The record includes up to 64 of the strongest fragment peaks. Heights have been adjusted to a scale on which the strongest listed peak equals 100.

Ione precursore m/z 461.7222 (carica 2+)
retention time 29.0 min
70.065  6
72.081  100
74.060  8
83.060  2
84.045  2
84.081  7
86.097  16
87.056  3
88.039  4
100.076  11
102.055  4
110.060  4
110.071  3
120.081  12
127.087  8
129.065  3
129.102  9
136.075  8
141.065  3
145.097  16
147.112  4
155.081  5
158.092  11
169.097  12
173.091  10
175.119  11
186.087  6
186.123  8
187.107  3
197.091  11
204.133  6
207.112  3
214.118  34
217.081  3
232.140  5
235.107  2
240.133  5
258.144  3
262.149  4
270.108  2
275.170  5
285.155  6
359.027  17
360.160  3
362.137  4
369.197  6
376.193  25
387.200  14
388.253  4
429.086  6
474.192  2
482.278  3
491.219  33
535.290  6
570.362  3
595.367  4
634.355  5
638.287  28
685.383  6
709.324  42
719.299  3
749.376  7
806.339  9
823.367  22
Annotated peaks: 72.08 -> imm V; 709.32 -> y6; 214.12 -> b2; 491.22 -> y4; 638.29 -> y5; 376.19 -> y3; 823.37 -> y7; 120.08 -> imm F; 197.09 -> b2-NH3; 158.09 -> y1-NH3; 175.12 -> y1; 806.34 -> y7-NH3; 186.12 -> a2; 285.16 -> b3; 186.09 -> internal NA; 88.04 -> imm D; 262.15 -> y2; 87.06 -> imm N; 474.19 -> y4-NH3
Top candidate: VNAFDNSR
Reliability: almost certain, 99%
Mods: none | Elemental formula: C38H59N13O14 | Calculated monoisotopic mass: 921.4304 Da | Error: -0.6 ppm | Share of listed intensity explained: 58% | Cleavages seen: 7 of 7 | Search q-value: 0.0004 | Observed mass: 921.430 Da | Residues whose order the peaks leave open: none

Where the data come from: Sample conditions: organism: bacterioplankton community (unclassified bacteria); material: seawater, 0.2-3 µm filter fraction (free-living bacteria); setting: coastal North Sea, 1 m depth, spring phytoplankton bloom; time: sampling day 7; time of day: 9 pm (late); fraction: gel slice 19. Proteolysis: trypsin. Mass spectrometer Q Exactive, fragmentation HCD.